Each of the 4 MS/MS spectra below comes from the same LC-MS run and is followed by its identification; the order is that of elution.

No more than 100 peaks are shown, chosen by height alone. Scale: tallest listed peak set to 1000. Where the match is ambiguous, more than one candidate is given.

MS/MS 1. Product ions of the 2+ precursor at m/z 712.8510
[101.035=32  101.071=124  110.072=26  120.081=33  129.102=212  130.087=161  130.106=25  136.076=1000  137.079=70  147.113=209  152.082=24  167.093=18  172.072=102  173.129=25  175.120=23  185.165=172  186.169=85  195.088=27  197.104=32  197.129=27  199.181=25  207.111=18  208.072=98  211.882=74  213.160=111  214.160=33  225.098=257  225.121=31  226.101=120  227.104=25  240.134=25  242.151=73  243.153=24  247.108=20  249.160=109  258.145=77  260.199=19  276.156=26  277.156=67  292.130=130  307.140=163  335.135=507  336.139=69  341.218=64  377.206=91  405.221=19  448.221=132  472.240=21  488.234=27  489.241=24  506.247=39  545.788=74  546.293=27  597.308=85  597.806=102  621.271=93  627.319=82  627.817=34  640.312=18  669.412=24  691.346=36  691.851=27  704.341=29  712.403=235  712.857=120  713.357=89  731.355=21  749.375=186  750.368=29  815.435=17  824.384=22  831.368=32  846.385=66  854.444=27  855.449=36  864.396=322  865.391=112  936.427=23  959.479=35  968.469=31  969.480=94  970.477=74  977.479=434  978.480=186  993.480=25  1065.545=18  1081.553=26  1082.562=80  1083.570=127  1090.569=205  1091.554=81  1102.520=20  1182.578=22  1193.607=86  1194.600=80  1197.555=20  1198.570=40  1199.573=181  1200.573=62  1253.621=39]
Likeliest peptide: (+43.01)-GAYLLDKDETEK
Assignment confidence: 90%
Formula: C61H97N15O24
Precursor error: +3.1 ppm
Fragment matches: 147.11: y1, 276.16: y2, 377.21: y3, 506.25: y4, 621.27: y5, 749.38: y6, 864.40: y7, 977.48: y8, 1090.57: y9, 545.79: y9^2, 1253.62: y10, 627.32: y10^2, 101.04: b1, 172.07: b2, 335.14: b3, 448.22: b4, 129.10: y1-18, 130.09: y1-17, 258.15: y2-18, 488.23: y4-18, 731.36: y6-18, 846.39: y7-18, 959.48: y8-18, 307.14: a3, 704.34: precursor-17^2, 249.16: internal-YL-28, 277.16: internal-YL, 472.24: internal-LDKD, 136.08: immonium Y, 130.11: y1-18 13C, 137.08: immonium Y 13C, 336.14: b3 13C, 546.29: y9^2 13C, 627.82: y10^2 13C, 978.48: y8 13C

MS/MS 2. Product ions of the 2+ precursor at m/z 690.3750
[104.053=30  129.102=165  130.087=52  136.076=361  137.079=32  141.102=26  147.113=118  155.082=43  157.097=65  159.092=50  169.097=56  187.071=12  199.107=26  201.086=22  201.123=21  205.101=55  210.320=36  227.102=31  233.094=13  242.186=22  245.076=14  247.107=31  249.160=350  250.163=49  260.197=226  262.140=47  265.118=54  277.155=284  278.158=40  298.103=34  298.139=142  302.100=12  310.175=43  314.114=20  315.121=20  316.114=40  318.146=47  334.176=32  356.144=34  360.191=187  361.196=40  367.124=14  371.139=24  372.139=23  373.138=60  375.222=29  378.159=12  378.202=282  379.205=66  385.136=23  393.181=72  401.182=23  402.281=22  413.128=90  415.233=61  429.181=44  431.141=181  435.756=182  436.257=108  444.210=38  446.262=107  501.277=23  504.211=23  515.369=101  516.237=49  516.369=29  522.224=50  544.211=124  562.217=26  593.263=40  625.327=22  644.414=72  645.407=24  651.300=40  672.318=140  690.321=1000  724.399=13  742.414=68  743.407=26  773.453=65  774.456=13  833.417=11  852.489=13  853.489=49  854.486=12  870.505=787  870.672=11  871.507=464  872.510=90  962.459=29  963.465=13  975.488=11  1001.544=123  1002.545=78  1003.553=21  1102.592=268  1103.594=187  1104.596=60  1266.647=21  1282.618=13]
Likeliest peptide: LYTMPEEIRVK isolated at M+1
Assignment confidence: 99%
Formula: C62H103N15O18S
Fragment matches: 147.11: y1, 402.28: y3, 515.37: y4, 644.41: y5, 773.45: y6, 870.51: y7, 435.76: y7^2, 1001.54: y8, 501.28: y8^2, 1102.59: y9, 277.16: b2, 378.20: b3, 129.10: y1-18, 130.09: y1-17, 852.49: y7-18, 853.49: y7-17, 360.19: b3-18, 249.16: a2, 199.11: internal-PE-28, 205.10: internal-TM-28, 227.10: internal-PE, 233.09: internal-TM, 247.11: internal-YT-18, 265.12: internal-YT, 356.14: internal-PEE, 625.33: internal-PEEIR, 724.40: internal-PEEIRV, 104.05: immonium M, 136.08: immonium Y, 137.08: immonium Y 13C, 250.16: a2 13C, 278.16: b2 13C, 361.20: b3-18 13C, 379.21: b3 13C, 436.26: y7^2 13C, 516.37: y4 13C, 774.46: y6 13C, 854.49: y7-17 13C, 871.51: y7 13C, 872.51: y7 13C2, 1002.55: y8 13C, 1003.55: y8 13C2, 1103.59: y9 13C, 1104.60: y9 13C2

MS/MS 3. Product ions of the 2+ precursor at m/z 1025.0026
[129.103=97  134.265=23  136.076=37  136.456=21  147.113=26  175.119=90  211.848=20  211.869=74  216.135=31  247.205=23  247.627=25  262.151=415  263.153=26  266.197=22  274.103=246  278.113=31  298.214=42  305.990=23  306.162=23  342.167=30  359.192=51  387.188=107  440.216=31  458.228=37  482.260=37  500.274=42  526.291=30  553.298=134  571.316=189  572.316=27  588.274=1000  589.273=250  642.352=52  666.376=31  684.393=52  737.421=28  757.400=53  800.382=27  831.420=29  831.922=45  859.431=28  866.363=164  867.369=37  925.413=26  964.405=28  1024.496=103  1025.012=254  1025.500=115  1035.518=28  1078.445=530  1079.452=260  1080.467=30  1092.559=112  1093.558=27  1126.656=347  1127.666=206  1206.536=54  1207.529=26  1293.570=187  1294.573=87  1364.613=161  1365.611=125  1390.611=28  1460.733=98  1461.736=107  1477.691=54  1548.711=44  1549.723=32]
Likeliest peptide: TGDILALASKPDYDPNDSR isolated at M+1
Assignment confidence: 99%
Formula: C87H138N24O33
Fragment matches: 175.12: y1, 262.15: y2, 588.27: y5, 866.36: y7, 1078.45: y9, 1206.54: y10, 1293.57: y11, 1364.61: y12, 1477.69: y13, 1548.71: y14, 831.42: y15^2, 274.10: b3, 387.19: b4, 500.27: b5, 571.32: b6, 684.39: b7, 1460.73: b14, 482.26: b5-18, 553.30: b6-18, 666.38: b7-18, 737.42: b8-18, 359.19: a4, 1024.50: precursor^2, 216.14: internal-SK, 298.21: internal-ILA, 136.08: immonium Y, 263.15: y2 13C, 572.32: b6 13C, 589.27: y5 13C, 831.92: y15^2 13C, 867.37: y7 13C, 1079.45: y9 13C, 1207.53: y10 13C, 1294.57: y11 13C, 1365.61: y12 13C, 1461.74: b14 13C, 1549.72: y14 13C

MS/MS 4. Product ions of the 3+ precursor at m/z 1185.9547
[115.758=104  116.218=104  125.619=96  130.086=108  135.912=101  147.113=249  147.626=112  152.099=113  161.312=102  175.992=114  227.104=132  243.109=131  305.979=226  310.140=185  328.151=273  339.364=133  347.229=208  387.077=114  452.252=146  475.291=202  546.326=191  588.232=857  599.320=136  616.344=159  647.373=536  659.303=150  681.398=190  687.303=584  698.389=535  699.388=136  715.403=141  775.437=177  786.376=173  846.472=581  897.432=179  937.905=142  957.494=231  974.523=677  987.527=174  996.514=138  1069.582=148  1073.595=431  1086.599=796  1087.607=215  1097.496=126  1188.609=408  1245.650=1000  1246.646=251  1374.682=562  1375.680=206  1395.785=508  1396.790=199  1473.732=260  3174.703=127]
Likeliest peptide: AGNLLFVSGQVPLVPETMEVVEGDVQAQTAQSLK isolated at M+1
Assignment confidence: 99%
Formula: C156H256N40O52S
Fragment matches: 147.11: y1, 347.23: y3, 475.29: y4, 546.33: y5, 647.37: y6, 775.44: y7, 846.47: y8, 974.52: y9, 1073.60: y10, 1188.61: y11, 1245.65: y12, 1374.68: y13, 1473.73: y14, 243.11: b3, 616.34: b6, 715.40: b7, 987.53: b10, 1086.60: b11, 1395.79: b14, 130.09: y1-17, 957.49: y9-17, 452.25: b5-17, 599.32: b6-17, 698.39: b7-17, 1069.58: b11-17, 227.10: internal-PE, 310.14: internal-PET-18, 328.15: internal-PET, 588.23: internal-PETME, 687.30: internal-PETMEV, 699.39: b7-17 13C, 1087.61: b11 13C, 1246.65: y12 13C, 1375.68: y13 13C, 1396.79: b14 13C

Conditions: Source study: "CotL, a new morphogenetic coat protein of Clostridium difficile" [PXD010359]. Taxonomy: Clostridioides difficile 630. Experimental condition: strain: 630; material: spores; extract: total spore proteins, urea 8 M. Enzyme used for proteolysis: trypsin. Peptides were fragmented with HCD and the spectra were recorded on Q Exactive HF.